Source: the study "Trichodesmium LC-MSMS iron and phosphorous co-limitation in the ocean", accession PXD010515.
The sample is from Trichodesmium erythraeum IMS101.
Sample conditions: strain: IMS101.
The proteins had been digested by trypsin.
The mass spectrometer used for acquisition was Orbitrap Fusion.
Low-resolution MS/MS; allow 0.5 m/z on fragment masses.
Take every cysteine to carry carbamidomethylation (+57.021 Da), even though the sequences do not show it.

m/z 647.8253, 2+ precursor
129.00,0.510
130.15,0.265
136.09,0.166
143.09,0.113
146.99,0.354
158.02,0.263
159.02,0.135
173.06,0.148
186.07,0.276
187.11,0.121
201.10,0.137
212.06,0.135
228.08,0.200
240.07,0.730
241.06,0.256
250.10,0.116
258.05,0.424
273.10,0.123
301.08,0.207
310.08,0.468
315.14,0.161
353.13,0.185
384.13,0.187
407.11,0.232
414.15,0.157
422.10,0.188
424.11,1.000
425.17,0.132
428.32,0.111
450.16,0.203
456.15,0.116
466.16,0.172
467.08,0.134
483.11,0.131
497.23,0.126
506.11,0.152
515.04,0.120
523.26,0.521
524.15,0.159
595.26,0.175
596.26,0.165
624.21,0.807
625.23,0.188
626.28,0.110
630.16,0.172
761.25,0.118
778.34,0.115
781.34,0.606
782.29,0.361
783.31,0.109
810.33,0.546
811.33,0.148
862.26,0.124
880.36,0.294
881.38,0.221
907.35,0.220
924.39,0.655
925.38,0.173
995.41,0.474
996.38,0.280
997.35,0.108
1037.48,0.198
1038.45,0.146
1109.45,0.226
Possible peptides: {"EQINWTVNYK": 0.99}
Mods: none
Mass error: +0.5 ppm
Explained intensity: 50%
Cleavages seen: 8 of 9
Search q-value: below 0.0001
Organism: Trichodesmium erythraeum
Measured neutral mass: 1293.636 Da
Peak identities: 129.00: y1-H2O | 136.09: Y immonium | 146.99: y1 | 159.02: W immonium | 240.07: b2-H2O | 258.05: b2 | 310.08: y2 | 353.13: b3-H2O | 407.11: y3-NH3 | 424.11: y3 | 425.17: y3 iso1 | 523.26: y4 | 524.15: y4 iso1 | 624.21: y5 | 625.23: y5 iso1 | 810.33: y6 | 811.33: y6 iso1 | 907.35: y7-NH3 | 924.39: y7 | 925.38: y7 iso1 | 1037.48: y8 | 1038.45: y8 iso1